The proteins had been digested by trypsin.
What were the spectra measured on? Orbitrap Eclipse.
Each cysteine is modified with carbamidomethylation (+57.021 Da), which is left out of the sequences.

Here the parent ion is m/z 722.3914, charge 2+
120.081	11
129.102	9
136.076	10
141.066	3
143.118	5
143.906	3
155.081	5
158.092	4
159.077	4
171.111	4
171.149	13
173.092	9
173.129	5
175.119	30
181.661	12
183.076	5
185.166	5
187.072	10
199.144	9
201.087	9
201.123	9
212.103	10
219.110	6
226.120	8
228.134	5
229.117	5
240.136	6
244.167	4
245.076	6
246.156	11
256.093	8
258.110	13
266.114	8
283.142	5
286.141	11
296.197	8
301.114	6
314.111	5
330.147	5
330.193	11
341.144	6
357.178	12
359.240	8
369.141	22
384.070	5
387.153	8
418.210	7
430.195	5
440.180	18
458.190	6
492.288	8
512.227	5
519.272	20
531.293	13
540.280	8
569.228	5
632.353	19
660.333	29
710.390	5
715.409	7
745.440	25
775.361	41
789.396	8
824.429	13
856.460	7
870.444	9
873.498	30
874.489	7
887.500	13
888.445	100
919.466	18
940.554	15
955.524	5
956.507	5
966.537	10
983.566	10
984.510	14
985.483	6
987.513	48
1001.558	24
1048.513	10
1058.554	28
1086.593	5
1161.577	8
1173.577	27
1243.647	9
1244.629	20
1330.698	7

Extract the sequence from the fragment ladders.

Precursor m/z 722.3914 at 2+ works out to 1442.768 Da neutral mass.

y ladder (C-terminus first), start = water + proton (19.018):
y1 175.119: +156.101 = R
y2 246.156: +71.037 = A
y3 359.240: +113.084 = L/I
y4 519.272: +160.032 = C(+57.02)
y5 632.353: +113.081 = L/I
y6 745.440: +113.087 = L/I
y7 873.498: +128.058 = Q
y8 1001.558: +128.060 = Q
y(n) 1243.647: +242.089 = possibly N + Q (order not shown)
y(n) 1330.698: +87.051 = S
Subtracting the last y ion from MH+: 113.08 = L/I

Result: LS<242.089>QQLLCLAR, incomplete where a mass is shown. Any L could be I.

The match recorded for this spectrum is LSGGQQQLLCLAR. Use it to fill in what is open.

242.089: GGQ, 242.102 by calculation
Whole peptide: calculated 1442.766 Da, measured 1442.768.

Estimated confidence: 99%
Peak annotations:
175.119: y1+
246.156: y2+
359.240: y3+
519.272: y4+
632.353: y5+
745.440: y6+
873.498: y7+
1001.558: y8+
1243.647: y11+
1330.698: y12+
201.123: b2+
158.092: y1-NH3+
240.136: b3-H2O+
173.129: a2+
Probable co-eluting peptide: EAADAVLDEINER [z=2] - b2+ 201.087, b4+ 387.153, b5+ 458.190, y5+ 660.333, y6+ 775.361, y7+ 888.445, y8+ 987.513, y9+ 1058.554, y10+ 1173.577